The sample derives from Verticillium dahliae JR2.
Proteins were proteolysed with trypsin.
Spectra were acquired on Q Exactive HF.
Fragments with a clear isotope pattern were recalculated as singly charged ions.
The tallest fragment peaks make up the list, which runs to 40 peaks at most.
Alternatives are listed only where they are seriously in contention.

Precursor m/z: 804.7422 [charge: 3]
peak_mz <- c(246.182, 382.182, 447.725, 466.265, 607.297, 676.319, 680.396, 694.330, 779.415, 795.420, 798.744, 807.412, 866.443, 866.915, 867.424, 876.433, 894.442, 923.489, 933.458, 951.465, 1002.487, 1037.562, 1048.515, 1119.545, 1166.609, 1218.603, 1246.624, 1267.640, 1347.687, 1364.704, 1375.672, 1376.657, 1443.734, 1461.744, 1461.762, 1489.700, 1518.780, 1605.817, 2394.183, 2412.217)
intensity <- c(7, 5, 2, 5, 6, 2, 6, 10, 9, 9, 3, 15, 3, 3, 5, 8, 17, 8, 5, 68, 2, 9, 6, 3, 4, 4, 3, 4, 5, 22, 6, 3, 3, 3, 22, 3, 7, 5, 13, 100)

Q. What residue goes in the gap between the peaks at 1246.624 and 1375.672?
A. They sit 129.048 apart, and that matches glutamate (E) (residue mass 129.043).

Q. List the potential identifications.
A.
1. [-17.0265]-QNRPQSISGPPTENKDTLGYVK | 99%

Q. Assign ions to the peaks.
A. 246.182 [y2+], 382.182 [b3+], 447.725 [b8++], 466.265 [y4+], 607.297 [b5+], 676.319 [b6-H2O+], 680.396 [y6+], 694.330 [b6+], 779.415 [a7+], 795.420 [y7+], 798.744 [prec-H2O+++], 807.412 [b7+], 866.443 [a8+], 866.915 [b16++], 867.424 [b16++ isotope], 876.433 [b8-H2O+], 894.442 [b8+], 933.458 [b9-H2O+], 951.465 [b9+], 1002.487 [b19++], 1037.562 [y9+], 1048.515 [b10+], 1166.609 [y10+], 1246.624 [b12+], 1267.640 [y11+], 1347.687 [y12-NH3+], 1364.704 [y12+], 1375.672 [b13+], 1443.734 [y13-H2O+], 1461.762 [y13+], 1489.700 [b14+], 1518.780 [y14+], 1605.817 [y15+], 2412.217 [prec+]